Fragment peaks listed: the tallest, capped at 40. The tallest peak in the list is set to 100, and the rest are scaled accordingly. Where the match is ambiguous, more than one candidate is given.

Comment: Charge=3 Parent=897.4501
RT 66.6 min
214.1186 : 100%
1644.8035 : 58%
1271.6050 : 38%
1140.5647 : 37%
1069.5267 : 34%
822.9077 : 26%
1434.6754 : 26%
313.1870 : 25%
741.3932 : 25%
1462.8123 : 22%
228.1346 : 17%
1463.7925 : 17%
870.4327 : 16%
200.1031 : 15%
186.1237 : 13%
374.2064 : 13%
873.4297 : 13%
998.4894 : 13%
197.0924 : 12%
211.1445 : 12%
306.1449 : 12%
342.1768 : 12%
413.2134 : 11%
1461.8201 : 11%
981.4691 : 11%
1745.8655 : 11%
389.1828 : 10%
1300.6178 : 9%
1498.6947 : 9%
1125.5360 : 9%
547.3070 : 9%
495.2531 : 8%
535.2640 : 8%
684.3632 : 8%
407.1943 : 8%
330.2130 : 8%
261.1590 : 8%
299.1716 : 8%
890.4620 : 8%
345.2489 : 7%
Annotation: {"a2": 186.12, "b2-NH3": 197.09, "QA internal": 200.10, "PL internal": 211.14, "b2": 214.12, "VQ internal": 228.13, "VQA internal": 299.17, "TGF internal": 306.14, "b3": 313.19, "NVQ internal": 342.18, "y3": 345.25, "PLY internal": 374.21, "TGFT internal": 407.19, "NVQA internal": 413.21, "b5-NH3": 495.25, "y10^2": 535.26, "y5": 547.31, "y6": 684.36, "b7": 741.39, "y15^2": 822.91, "y8": 870.43, "y16^2": 873.43, "y9-NH3": 981.47, "y9": 998.49, "y10": 1069.53, "y21^2": 1125.54, "y11": 1140.56, "y12": 1271.61, "y13": 1434.68, "y15": 1644.80, "y16": 1745.87}
Peptide: VNVQAQTGFTPLYMAAQEGHSDVVK
Match probability: 0.99
Chemical formula: C118H184N32O38S
Precursor mass error: +4.3 ppm
Explained intensity: 86%
Bonds covered: 15 of 24
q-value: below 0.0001
Species: Dreissena polymorpha
Measured neutral mass: 2689.328 Da
Order taken from the database: V1-N2, A5-T7, G8-F9, P11-L12, E18-G19, S21-D22, V23-K25

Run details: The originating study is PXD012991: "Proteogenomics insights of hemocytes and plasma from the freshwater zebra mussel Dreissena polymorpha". Sample from Dreissena polymorpha. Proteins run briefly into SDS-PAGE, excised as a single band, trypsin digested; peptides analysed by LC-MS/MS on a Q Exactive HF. Digested with trypsin.